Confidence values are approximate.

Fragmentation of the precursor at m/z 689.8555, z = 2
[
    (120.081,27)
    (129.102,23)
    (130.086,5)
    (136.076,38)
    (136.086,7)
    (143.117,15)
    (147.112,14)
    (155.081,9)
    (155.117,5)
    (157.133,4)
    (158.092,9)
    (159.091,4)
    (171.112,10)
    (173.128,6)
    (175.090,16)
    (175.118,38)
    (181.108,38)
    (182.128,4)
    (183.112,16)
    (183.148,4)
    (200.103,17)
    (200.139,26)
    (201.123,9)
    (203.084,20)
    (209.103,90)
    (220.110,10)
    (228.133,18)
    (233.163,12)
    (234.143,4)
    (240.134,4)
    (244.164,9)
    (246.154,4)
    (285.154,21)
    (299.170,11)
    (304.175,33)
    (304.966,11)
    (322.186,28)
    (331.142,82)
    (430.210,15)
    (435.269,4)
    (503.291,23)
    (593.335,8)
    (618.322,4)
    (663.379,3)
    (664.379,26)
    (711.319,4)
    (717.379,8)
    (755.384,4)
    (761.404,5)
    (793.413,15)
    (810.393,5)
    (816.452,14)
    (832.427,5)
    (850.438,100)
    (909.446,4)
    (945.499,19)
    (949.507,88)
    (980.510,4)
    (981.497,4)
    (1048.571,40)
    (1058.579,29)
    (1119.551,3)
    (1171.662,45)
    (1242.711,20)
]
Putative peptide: MAQVVGEASFIAR
Probability: 0.99
Matched intensity: 47%
Bonds covered: 9 of 12
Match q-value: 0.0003
From protein: HEAT repeat-containing protein 5B (Heatr5b, Q8C547)
Protein positions: 879-891
Species: Mus musculus
Observed mass: 1377.696 Da
Interpreted peaks:
120.08	Imm-F
158.09	y1-17
175.09	a2
175.12	y1
200.10	int(AQ)
200.14	int(QV-28)
203.08	b2
228.13	int(QV)
246.15	y2
299.17	int(AQV)
331.14	b3
430.21	b4
593.34	y5
664.38	y6
793.41	y7
832.43	y8-18
850.44	y8
949.51	y9
1048.57	y10
Probably co-isolated: HAILEVVDSQLR (2+), giving b2 209.10, b3 322.19, b4 435.27, y4 503.29, y5 618.32, b6 663.38, y7 816.45, y8 945.50, y9 1058.58, y10 1171.66

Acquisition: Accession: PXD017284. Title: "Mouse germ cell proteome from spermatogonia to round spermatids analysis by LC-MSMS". Organism of origin: Mus musculus. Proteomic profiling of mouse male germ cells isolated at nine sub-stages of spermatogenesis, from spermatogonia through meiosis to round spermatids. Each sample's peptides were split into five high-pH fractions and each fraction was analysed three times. Sample conditions: material: male germ cells; fraction: fraction 3. Digestion: trypsin. Instrument: Q Exactive HF, HCD.